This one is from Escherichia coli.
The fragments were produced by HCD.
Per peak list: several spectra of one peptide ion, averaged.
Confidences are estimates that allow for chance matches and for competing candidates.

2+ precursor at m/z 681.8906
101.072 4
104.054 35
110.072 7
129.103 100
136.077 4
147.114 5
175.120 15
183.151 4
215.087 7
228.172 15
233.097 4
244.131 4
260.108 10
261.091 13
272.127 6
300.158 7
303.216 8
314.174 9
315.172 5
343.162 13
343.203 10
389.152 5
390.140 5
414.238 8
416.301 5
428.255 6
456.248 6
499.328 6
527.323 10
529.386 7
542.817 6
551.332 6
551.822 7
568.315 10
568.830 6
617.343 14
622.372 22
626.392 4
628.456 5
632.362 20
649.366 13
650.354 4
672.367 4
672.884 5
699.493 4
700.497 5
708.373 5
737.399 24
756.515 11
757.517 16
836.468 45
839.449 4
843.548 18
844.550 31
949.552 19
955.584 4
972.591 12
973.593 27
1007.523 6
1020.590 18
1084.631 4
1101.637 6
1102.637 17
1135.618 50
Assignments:
147.114	y_1
303.216	y_2
551.332	y_4
622.372	y_5
737.399	y_6
836.468	y_7
949.552	y_8
1020.590	y_9
1135.618	y_10
568.315	y_10^2
632.362	y_11^2
228.172	b_2
343.203	b_3
414.238	b_4
527.323	b_5
626.392	b_6
129.103	y_1-H2O
499.328	a_5
672.884	precursor-H2O^2
300.158	internal DAI
315.172	internal KDA
428.255	internal KDAI
Ranking:
  VKDAIVDAFTRK - 0.99
Mods: none
Calculated monoisotopic mass: 1361.7667 Da
Backbone bonds with an ion: 10 of 11
Protein: Ribosomal RNA large subunit methyltransferase K/L (rlmL, P75864)